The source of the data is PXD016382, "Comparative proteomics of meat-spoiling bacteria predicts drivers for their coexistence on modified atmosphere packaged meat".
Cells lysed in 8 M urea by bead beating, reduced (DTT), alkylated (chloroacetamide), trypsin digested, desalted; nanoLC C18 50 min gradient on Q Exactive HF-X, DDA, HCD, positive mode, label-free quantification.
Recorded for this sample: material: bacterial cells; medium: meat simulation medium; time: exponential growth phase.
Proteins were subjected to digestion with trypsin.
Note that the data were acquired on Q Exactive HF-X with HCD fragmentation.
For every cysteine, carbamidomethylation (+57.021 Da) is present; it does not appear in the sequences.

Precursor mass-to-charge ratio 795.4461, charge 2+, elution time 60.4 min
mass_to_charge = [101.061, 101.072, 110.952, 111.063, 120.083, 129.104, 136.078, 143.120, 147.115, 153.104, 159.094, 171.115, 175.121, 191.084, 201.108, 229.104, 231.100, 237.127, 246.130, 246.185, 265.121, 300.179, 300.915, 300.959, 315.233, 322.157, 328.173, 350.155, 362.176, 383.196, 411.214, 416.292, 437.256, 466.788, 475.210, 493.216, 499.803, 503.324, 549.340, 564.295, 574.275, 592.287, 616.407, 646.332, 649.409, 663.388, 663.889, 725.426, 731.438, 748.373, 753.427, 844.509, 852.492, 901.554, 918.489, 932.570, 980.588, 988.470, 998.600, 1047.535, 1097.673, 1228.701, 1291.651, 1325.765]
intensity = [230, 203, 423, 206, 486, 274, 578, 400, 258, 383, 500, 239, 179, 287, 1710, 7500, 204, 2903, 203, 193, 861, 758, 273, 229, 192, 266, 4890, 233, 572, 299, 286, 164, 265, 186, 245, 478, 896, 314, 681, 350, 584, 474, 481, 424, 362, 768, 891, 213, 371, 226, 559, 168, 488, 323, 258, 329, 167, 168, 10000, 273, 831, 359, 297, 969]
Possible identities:
#1 TYPMVPGIDLSGIVK [almost certain, 99%]
Precursor mass error: +15.2 ppm
Explained intensity: 80%
Bond coverage: 11 of 14
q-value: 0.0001
Source protein: Oxidoreductase (RAK27_09915, A0AAW9K2N1)
Residues: 60-74
Protein's organism: Carnobacterium maltaromaticum
Stretches of unproven order: T1-Y2, G7-I8, G12-I13
Peak assignments:
mz,ion
129.104,y1-H2O
136.078,imm Y
143.120,int(GI-CO)
147.115,y1
171.115,int(GI)
201.108,int(PM-CO)
229.104,int(PM)
237.127,a2
246.185,y2
265.121,b2
328.173,int(PMV)
362.176,b3
383.196,int(PGID)
416.292,y4
475.210,b4-H2O
493.216,b4
499.803,y10^2
503.324,y5
549.340,y11^2
564.295,a5
574.275,b5-H2O
592.287,b5
616.407,y6
663.388,y13^2
663.889,y13^2 13C
731.438,y7
901.554,y9
980.588,y10-H2O
998.600,y10
1097.673,y11
1228.701,y12
1325.765,y13